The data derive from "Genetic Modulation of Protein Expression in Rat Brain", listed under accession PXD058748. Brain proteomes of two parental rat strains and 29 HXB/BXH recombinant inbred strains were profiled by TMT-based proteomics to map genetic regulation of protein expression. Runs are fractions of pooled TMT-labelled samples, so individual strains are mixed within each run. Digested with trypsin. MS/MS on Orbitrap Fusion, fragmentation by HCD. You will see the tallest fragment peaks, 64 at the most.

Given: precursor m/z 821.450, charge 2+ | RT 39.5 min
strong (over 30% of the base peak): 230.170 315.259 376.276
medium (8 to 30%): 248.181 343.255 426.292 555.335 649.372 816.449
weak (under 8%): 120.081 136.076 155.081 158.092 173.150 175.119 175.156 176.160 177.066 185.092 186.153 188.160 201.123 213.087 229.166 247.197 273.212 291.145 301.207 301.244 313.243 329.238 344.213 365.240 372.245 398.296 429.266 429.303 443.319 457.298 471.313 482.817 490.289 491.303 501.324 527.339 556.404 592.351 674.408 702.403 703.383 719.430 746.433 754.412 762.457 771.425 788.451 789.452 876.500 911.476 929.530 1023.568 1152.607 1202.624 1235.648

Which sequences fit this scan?
(+229.16)-LM(+15.99)EFNLGTDK(+229.16)
Confidence in the match: 99%
Alternative assignments: none

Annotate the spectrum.
120.081 (imm. F) | 230.170 (cleaved tag) | 315.259 (a1) | 343.255 (b1) | 376.276 (y1) | 426.292 (b2-CH4SO) | 490.289 (b2) | 491.303 (y2) | 555.335 (b3-CH4SO) | 592.351 (y3) | 649.372 (y4) | 702.403 (b4-CH4SO) | 762.457 (y5) | 789.452 (precursor-CH4SO++) | 816.449 (b5-CH4SO) | 876.500 (y6) | 929.530 (b6-CH4SO) | 1023.568 (y7) | 1152.607 (y8) | 1202.624 (b9-CH4SO) | 1235.648 (y9-CH4SO)

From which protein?
Exocyst complex component 5 (Exoc5, P97878), residues 321 to 330.